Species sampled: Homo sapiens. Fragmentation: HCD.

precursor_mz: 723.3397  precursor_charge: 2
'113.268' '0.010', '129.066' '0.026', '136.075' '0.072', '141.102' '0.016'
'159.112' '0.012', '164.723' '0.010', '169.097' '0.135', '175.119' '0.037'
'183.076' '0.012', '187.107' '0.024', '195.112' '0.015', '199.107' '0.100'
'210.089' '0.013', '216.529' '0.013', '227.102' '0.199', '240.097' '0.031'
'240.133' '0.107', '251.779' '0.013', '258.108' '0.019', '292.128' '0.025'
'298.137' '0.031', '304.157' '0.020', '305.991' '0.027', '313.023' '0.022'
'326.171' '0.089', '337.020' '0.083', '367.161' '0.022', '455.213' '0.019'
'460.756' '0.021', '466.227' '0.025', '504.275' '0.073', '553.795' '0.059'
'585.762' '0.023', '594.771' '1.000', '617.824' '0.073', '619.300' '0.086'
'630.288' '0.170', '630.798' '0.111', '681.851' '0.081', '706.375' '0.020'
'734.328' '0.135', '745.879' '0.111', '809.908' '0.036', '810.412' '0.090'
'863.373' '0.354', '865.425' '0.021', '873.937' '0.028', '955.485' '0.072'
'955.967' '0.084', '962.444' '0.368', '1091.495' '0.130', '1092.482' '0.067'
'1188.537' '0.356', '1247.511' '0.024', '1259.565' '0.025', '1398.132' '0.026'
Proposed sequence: VSAPEVEDDSLER (0.99)
Calculated mass: 1444.6682 Da; Mass error: -2.3 ppm; Backbone bonds with an ion: 10 of 12; Protein: ATP-dependent RNA helicase DHX8 (DHX8, Q14562); Residues: 376-388; Order not shown by the fragments: V1-S2, S10-L11
Fragment matches:
y10 2+ 594.771
y8 962.444
y10 1188.537
y7 863.373
internal-PE 227.102
y11 2+ 630.288
y6 734.328
b2-H2O 169.097
y9 1091.495
b3-H2O 240.133
internal-PE-CO 199.107
internal-PEV 326.171
y5 619.300
y4 504.275
y1 175.119
internal-APE 298.137
y11 1259.565
b5-H2O 466.227
b2 187.107
y10-H2O 2+ 585.762
y2 304.157
internal-PEVE 455.213
a2 159.112